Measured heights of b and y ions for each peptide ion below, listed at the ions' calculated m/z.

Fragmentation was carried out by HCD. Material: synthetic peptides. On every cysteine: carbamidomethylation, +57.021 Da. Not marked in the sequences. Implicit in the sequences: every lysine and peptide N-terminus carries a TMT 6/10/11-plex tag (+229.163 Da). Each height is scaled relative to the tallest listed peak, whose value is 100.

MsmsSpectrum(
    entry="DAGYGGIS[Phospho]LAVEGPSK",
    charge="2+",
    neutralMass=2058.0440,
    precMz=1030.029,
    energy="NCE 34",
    ions=[(345.197,26,"b1"),(376.276,74,"y1"),(416.234,10,"b2"),(463.308,7,"y2"),(473.256,9,"b3"),(560.361,16,"y3"),(617.382,49,"y4"),(636.319,15,"b4"),(693.341,9,"b5"),(746.425,20,"y5"),(750.362,13,"b6"),(845.493,16,"y6"),(863.446,12,"b7"),(1029.614,100,"y8")]
)

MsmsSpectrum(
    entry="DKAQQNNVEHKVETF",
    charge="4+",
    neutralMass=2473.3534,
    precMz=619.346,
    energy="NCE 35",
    ions=[(166.086,6,"y1"),(267.134,7,"y2"),(345.197,5,"b1"),(351.731,6,"b2++"),(387.250,17,"b3++"),(451.279,32,"b4++"),(495.285,13,"y6++"),(515.308,29,"b5++"),(541.627,28,"b10+++"),(559.806,2,"y7++"),(572.330,43,"b6++"),(609.340,2,"y8++"),(629.351,100,"b7++"),(660.713,12,"b11+++"),(666.361,1,"y9++"),(678.885,30,"b8++"),(693.735,2,"b12+++"),(736.750,5,"b13+++"),(743.407,61,"b9++"),(811.936,2,"b10++"),(852.503,21,"y5"),(989.562,16,"y6"),(990.565,7,"b11++"),(1118.604,7,"y7")]
)

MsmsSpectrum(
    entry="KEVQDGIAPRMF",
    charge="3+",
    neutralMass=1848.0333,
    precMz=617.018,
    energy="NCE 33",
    ions=[(166.086,8,"y1"),(294.218,9,"b1++"),(297.127,4,"y2"),(358.739,49,"b2++"),(408.273,26,"b3++"),(453.228,1,"y3"),(472.302,22,"b4++"),(529.816,100,"b5++"),(550.281,12,"y4"),(558.327,42,"b6++"),(587.428,2,"b1"),(614.869,43,"b7++"),(621.318,13,"y5"),(650.387,49,"b8++"),(698.914,3,"b9++"),(716.471,3,"b2"),(734.402,3,"y6"),(791.423,59,"y7"),(815.539,2,"b3"),(906.450,10,"y8"),(1034.509,10,"y9"),(1133.577,5,"y10"),(1228.730,1,"b7"),(1262.620,3,"y11"),(1299.767,1,"b8")]
)

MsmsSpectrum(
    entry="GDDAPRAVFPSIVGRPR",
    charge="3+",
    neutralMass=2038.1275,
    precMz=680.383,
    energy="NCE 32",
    ions=[(175.119,15,"y1"),(272.172,21,"y2"),(287.192,2,"b1"),(402.219,33,"b2"),(421.222,22,"b6++"),(428.273,2,"y3"),(441.269,9,"y8++"),(456.740,5,"b7++"),(485.294,2,"y4"),(506.275,6,"b8++"),(514.804,4,"y9++"),(517.246,100,"b3"),(564.338,2,"y10++"),(579.809,15,"b9++"),(584.363,3,"y5"),(588.283,19,"b4"),(599.856,3,"y11++"),(671.851,9,"b11++"),(697.447,2,"y6"),(726.433,8,"y13++"),(728.393,8,"b12++"),(761.952,61,"y14++"),(777.927,5,"b13++"),(784.479,3,"y7"),(806.438,4,"b14++"),(819.465,11,"y15++"),(881.532,11,"y8"),(884.489,6,"b15++"),(933.015,14,"b16++"),(1028.600,2,"y9"),(1198.705,3,"y11")]
)

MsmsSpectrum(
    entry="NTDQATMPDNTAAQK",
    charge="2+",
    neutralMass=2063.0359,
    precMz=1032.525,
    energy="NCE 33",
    ions=[(344.213,27,"b1"),(376.276,49,"y1"),(445.261,11,"b2"),(504.334,36,"y2"),(560.288,100,"b3"),(575.371,27,"y3"),(646.409,12,"y4"),(688.346,41,"b4"),(747.456,9,"y5"),(759.383,41,"b5"),(860.431,68,"b6"),(861.499,44,"y6"),(991.472,46,"b7"),(1073.579,94,"y8"),(1203.551,24,"b9"),(1204.619,24,"y9"),(1305.667,23,"y10"),(1504.763,8,"y12"),(1560.716,7,"b13")]
)

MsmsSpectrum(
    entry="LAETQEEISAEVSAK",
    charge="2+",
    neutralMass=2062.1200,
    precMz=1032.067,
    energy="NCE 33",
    ions=[(343.254,85,"b1"),(376.276,86,"y1"),(414.291,55,"b2"),(447.313,50,"y2"),(534.345,100,"y3"),(543.334,83,"b3"),(633.413,59,"y4"),(644.382,44,"b4"),(762.456,35,"y5"),(772.440,38,"b5"),(833.493,27,"y6"),(901.483,49,"b6"),(920.525,73,"y7"),(1030.525,95,"b7"),(1033.609,35,"y8"),(1143.609,41,"b8"),(1162.652,26,"y9"),(1230.641,23,"b9"),(1291.694,23,"y10"),(1301.679,11,"b10"),(1419.753,12,"y11"),(1430.721,26,"b11"),(1520.801,17,"y12"),(1529.790,15,"b12"),(1616.822,3,"b13"),(1649.843,7,"y13"),(1720.880,16,"y14")]
)

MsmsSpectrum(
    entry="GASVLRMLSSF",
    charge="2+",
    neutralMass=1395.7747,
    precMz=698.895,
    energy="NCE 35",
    ions=[(166.086,50,"y1"),(253.118,44,"y2"),(287.192,34,"b1"),(340.150,11,"y3"),(358.229,19,"b2"),(407.261,81,"b6++"),(445.261,23,"b3"),(472.781,24,"b7++"),(529.323,27,"b8++"),(544.329,100,"b4"),(572.839,33,"b9++"),(616.355,45,"b10++"),(657.413,36,"b5"),(740.376,10,"y6"),(853.460,12,"y7"),(952.528,12,"y8"),(1039.560,20,"y9"),(1110.598,15,"y10")]
)

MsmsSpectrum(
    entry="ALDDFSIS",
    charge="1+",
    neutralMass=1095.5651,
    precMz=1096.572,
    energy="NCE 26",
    ions=[(301.207,12,"b1"),(414.291,14,"b2"),(529.318,48,"b3"),(644.345,87,"b4"),(791.414,44,"b5"),(796.372,2,"y7"),(878.446,82,"b6"),(991.530,100,"b7")]
)

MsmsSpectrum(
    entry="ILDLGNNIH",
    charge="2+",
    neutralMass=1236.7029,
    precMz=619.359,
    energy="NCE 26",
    ions=[(156.077,100,"y1"),(269.161,11,"y2"),(343.254,5,"b1"),(383.204,4,"y3"),(456.338,3,"b2"),(554.268,2,"y5"),(571.365,23,"b3"),(667.352,14,"y6"),(684.449,7,"b4"),(741.471,5,"b5"),(782.379,2,"y7"),(855.514,9,"b6"),(895.463,2,"y8"),(969.557,30,"b7"),(1082.641,48,"b8")]
)

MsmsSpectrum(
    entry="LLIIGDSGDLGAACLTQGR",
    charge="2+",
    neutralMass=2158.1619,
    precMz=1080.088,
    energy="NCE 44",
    ions=[(175.119,14,"y1"),(232.140,5,"y2"),(343.254,100,"b1"),(360.199,5,"y3"),(456.338,79,"b2"),(461.247,5,"y4"),(569.422,31,"b3"),(574.331,3,"y5"),(682.506,9,"b4"),(734.361,3,"y6"),(739.528,3,"b5"),(805.398,4,"y7"),(854.555,7,"b6"),(876.436,2,"y8"),(933.457,5,"y9"),(941.587,1,"b7"),(998.608,1,"b8"),(1046.541,24,"y10"),(1113.635,10,"b9"),(1161.568,1,"y11"),(1218.590,2,"y12"),(1283.741,2,"b11"),(1305.622,11,"y13"),(1477.670,3,"y15"),(1590.754,2,"y16")]
)

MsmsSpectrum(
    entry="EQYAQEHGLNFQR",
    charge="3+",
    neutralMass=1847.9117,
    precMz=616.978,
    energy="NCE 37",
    ions=[(175.119,21,"y1"),(303.178,4,"y2"),(359.213,12,"b1"),(436.230,28,"y7++"),(450.246,7,"y3"),(487.271,54,"b2"),(558.270,13,"b7++"),(564.289,19,"y4"),(586.780,14,"b8++"),(600.299,1,"y10++"),(643.322,5,"b9++"),(650.335,57,"b3"),(677.373,17,"y5"),(700.344,11,"b10++"),(721.372,49,"b4"),(734.394,100,"y6"),(773.878,2,"b11++"),(849.430,37,"b5"),(871.453,37,"y7"),(978.473,37,"b6"),(1000.496,17,"y8"),(1128.554,6,"y9"),(1199.592,4,"y10"),(1362.655,1,"y11")]
)

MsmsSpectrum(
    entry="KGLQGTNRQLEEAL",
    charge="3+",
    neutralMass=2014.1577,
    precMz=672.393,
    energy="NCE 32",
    ions=[(132.102,80,"y1"),(203.139,70,"y2"),(294.218,25,"b1++"),(322.728,35,"b2++"),(332.182,10,"y3"),(379.270,100,"b3++"),(443.300,100,"b4++"),(471.810,25,"b5++"),(522.334,25,"b6++"),(579.356,35,"b7++"),(587.428,10,"b1"),(657.406,70,"b8++"),(721.436,25,"b9++"),(757.534,10,"b3"),(777.978,25,"b10++"),(842.499,75,"b11++"),(858.468,5,"y7"),(907.020,100,"b12++"),(942.539,45,"b13++"),(1073.559,5,"y9"),(1130.580,30,"y10"),(1258.639,15,"y11"),(1428.744,15,"y13")]
)